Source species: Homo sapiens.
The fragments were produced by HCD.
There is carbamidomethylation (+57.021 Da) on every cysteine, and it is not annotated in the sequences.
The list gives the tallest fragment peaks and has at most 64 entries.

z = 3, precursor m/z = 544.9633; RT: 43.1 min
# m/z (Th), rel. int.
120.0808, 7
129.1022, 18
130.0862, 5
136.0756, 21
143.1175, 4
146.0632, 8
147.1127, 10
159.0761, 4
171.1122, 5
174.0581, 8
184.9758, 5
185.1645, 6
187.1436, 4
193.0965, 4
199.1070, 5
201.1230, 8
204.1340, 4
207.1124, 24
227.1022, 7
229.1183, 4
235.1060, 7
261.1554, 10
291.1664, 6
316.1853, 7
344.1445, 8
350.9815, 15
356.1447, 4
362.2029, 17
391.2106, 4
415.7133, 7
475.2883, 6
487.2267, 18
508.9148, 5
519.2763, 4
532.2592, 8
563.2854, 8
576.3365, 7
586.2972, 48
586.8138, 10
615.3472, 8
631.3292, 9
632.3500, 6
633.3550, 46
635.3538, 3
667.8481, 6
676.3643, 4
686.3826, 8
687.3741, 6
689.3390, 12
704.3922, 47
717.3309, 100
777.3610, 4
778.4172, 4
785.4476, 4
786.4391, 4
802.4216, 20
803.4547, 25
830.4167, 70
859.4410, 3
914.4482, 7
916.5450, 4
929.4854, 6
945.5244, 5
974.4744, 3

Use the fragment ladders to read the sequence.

Precursor at m/z 544.9633 and 3+, hence neutral mass 1631.868 Da.

y ions in order from the C-terminus, measured from water plus a proton (19.018):
y1 147.1127: +128.0949 = K
y2 261.1554: +114.0427 = N
y3 362.2029: +101.0475 = T
y4 475.2883: +113.0854 = L/I
y5 576.3365: +101.0482 = T
y6 633.3550: +57.0185 = G
y7 704.3922: +71.0372 = A
y8 803.4547: +99.0625 = V
y9 916.5450: +113.0903 = L/I
Delta (MH+ - last y): 716.33 = an unresolved gap

With a proton (1.007) as the starting point, the b ladder from the N-terminus reads:
b ion 487.2267: +486.2194 = an unresolved gap
b ion 586.2972: +99.0705 = V
b ion 717.3309: +131.0337 = M
b ion 830.4167: +113.0858 = L/I
b ion 929.4854: +99.0687 = V

These steps get as far as (486.2194 Da)VMLVAGTLTNK, leaving the gaps open. L = Leu or Ile.

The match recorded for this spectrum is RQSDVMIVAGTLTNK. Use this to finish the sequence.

RQSD accounts for the 486.2194 gap (calc. 486.219).
Calculated mass 1631.866 Da; observed 1631.868 Da.

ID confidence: very strong
Interpreted peaks: y(1)-H2O (129.1022), y(1)-NH3 (130.0862), VA-CO internal (143.1175), y(1) (147.1127), GT internal (159.0761), VA internal (171.1122), y(2) (261.1554), TLT internal (316.1853), y(3) (362.2029), b(7) 2+ (415.7133), y(4) (475.2883), b(4) (487.2267), y(5) (576.3365), b(5) (586.2972), y(6)-H2O (615.3472), y(6) (633.3550), y(7)-H2O (686.3826), a(6) (689.3390), y(7) (704.3922), b(6) (717.3309), y(8)-H2O (785.4476), y(8)-NH3 (786.4391), a(7) (802.4216), y(8) (803.4547), b(7) (830.4167), y(9) (916.5450), b(8) (929.4854)